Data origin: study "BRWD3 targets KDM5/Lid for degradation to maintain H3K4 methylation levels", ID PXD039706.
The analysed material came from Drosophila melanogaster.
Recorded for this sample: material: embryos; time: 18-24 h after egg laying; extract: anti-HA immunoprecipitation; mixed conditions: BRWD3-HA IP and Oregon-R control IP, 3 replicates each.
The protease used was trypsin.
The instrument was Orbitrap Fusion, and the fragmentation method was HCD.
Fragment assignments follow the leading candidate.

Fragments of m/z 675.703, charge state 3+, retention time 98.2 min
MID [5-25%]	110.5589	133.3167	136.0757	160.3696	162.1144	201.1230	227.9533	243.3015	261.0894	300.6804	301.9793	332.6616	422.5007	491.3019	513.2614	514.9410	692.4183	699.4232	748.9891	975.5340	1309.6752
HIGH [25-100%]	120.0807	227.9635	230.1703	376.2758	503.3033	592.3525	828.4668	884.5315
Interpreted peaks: imm(F) 120.0807, VT internal 201.1230, intact tag 230.1703, ME internal 261.0894, y1 376.2758, y2 491.3019, b3 503.3033, y3 592.3525, b5 699.4232, b6 828.4668, b7 975.5340
Possible sequences: {"(+229.16)-ATTPVEFVMEVTDK(+229.16)": "99%"}
Mods: a TMT 6/10/11-plex tag on the N-terminus and a TMT 6/10/11-plex tag on K14
Formula: C85[13C]8H151N17[15N]2O28S
Explained intensity: 59%
Bond coverage: 7 of 13
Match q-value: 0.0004
Measured neutral mass: 2024.087 Da
Order not shown by the fragments: A1-T3, P4-V5, V8-V11